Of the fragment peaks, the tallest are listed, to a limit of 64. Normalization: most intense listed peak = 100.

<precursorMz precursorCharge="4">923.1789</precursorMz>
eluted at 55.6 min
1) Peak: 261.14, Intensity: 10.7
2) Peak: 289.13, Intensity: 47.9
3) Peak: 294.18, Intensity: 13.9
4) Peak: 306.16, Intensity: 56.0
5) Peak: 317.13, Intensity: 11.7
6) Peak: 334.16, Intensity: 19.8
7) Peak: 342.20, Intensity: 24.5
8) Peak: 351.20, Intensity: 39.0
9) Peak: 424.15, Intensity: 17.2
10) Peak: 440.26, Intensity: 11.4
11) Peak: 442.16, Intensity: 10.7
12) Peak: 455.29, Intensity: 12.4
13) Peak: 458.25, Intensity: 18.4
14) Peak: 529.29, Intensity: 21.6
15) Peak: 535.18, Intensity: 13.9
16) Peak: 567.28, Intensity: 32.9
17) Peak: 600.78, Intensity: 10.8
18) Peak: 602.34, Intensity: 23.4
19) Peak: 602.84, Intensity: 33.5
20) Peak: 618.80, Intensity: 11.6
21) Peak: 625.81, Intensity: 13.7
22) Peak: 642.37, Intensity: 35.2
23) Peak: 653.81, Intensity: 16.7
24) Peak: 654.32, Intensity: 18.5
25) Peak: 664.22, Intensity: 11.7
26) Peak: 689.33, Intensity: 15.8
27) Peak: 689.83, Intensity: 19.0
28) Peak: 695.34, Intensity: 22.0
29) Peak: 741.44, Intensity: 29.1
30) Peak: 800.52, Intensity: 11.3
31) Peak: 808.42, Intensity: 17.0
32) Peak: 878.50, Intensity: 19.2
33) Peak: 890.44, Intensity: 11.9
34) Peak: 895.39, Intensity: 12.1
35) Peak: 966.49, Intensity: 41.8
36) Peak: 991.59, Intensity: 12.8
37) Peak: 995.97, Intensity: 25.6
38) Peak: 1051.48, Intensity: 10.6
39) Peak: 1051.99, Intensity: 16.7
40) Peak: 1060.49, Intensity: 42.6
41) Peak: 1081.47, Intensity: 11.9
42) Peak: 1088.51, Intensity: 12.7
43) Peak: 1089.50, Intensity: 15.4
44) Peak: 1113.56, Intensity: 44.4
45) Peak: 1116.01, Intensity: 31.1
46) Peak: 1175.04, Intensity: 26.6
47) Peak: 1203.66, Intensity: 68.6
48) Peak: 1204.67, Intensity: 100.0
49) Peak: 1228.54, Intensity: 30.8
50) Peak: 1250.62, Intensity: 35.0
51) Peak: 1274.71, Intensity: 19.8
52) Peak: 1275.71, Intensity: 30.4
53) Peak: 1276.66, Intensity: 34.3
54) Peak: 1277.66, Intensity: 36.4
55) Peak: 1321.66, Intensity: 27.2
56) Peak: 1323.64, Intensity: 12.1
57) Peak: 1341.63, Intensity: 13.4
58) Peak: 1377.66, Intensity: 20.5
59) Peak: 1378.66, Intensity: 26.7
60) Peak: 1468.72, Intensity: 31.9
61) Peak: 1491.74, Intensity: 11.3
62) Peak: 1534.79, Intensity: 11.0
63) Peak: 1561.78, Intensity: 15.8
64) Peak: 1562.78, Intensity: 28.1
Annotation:
m/z 294.18: y2 +FK
m/z 351.20: y3 +G
m/z 567.28: y5 +SE
m/z 695.34: y6 +Q
m/z 808.42: y7 +I
m/z 966.49: y9 +SA
m/z 1113.56: y10 +F
m/z 1250.62: y11 +H
m/z 625.81: y11^2
m/z 1321.66: y12 +A
m/z 1468.72: y13 +F
m/z 890.44: y16^2 +PDV
m/z 995.97: y19^2 +N[Ammonia-loss]GG
m/z 1060.49: y20^2 +E
m/z 1175.04: y22^2 +TQ
m/z 334.16: b2 +WF
m/z 1081.47: b9
m/z 1228.54: b10 +F
m/z 1341.63: b11 +I
m/z 1051.48: y20-18^2
m/z 1051.99: y20-17^2
m/z 1116.01: y21-17^2
m/z 306.16: a2
Proposed sequence: WFNEDKGFGFITQEN[Ammonia-loss]GGPDVFAHFSAIQSEGFK
Confidence: 0.70
Neutral mass: 3688.686 Da

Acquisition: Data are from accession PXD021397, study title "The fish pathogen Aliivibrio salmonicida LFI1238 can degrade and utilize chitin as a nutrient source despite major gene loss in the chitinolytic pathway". Biological source: Aliivibrio salmonicida LFI1238. Sample details: strain: LFI1238; medium: minimal medium with 1% beta-chitin as sole carbon source; time: mid-exponential phase. The proteins underwent trypsin digestion. The instrument was Q Exactive, and the fragmentation method was HCD.